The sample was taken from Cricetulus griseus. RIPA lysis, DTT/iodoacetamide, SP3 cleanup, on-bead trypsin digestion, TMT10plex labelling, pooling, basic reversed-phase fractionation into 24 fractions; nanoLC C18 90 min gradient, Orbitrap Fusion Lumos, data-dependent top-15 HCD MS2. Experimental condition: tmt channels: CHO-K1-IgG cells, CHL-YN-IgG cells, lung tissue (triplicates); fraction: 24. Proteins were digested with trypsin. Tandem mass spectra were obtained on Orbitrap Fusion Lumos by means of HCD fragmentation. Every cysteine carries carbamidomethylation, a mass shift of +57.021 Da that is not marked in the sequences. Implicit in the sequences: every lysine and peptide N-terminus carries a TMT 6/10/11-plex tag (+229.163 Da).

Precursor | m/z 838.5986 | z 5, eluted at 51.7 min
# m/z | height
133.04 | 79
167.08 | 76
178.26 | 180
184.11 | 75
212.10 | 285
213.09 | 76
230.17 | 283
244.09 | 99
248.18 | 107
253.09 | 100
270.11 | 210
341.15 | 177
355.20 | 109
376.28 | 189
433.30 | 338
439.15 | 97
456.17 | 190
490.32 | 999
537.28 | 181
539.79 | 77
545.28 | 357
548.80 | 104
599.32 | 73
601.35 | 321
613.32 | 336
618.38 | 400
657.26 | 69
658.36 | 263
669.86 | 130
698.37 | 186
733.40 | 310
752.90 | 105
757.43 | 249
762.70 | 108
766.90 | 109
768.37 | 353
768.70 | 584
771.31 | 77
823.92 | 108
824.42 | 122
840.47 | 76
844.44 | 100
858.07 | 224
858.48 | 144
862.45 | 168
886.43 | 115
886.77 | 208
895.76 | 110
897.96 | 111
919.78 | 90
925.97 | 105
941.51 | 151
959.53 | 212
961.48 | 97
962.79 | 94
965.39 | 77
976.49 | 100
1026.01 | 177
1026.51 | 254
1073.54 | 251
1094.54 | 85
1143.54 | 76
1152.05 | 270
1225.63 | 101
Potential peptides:
1) EADLVTTHELGHNFGAEHDPDGLAECAPNEDQGGK (99%)
Mods: only the fixed ones
Formula: C171[13C]8H272N48[15N]2O64S
Cleavages seen: 26 of 34
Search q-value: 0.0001
Precursor neutral mass: 4187.957 Da
Residues the ladder does not order: E1-D3, F14-G15, P20-G22, A24-A27
Peak labels:
133.04	imm C(cam)
184.11	internal PN-CO
212.10	internal PN
213.09	internal DP
230.17	tag ion
244.09	internal NE
253.09	internal HD
270.11	internal PDG
341.15	internal PNE
376.28	y1+
433.30	y2+
456.17	internal PNED
490.32	y3+
537.28	y8++
539.79	b8-H2O++
545.28	b3+
548.80	b8++
601.35	y4-NH3+
613.32	b9++
618.38	y4+
658.36	b4+
669.86	b10++
698.37	b11++
733.40	y5+
757.43	b5+
766.90	b12++
768.37	b19+++
768.70	b19+++ M+1
823.92	b13++
824.42	b13++ M+1
840.47	b6-H2O+
844.44	y6-H2O+
858.07	b22+++
858.48	b6+
862.45	y6+
895.76	b23+++
925.97	b15++
941.51	b7-H2O+
959.53	b7+
961.48	b16++
976.49	y7+
1026.01	b17++
1026.51	b17++ M+1
1073.54	y8+
1094.54	b18++
1143.54	b19-NH3++
1152.05	b19++
1225.63	b9+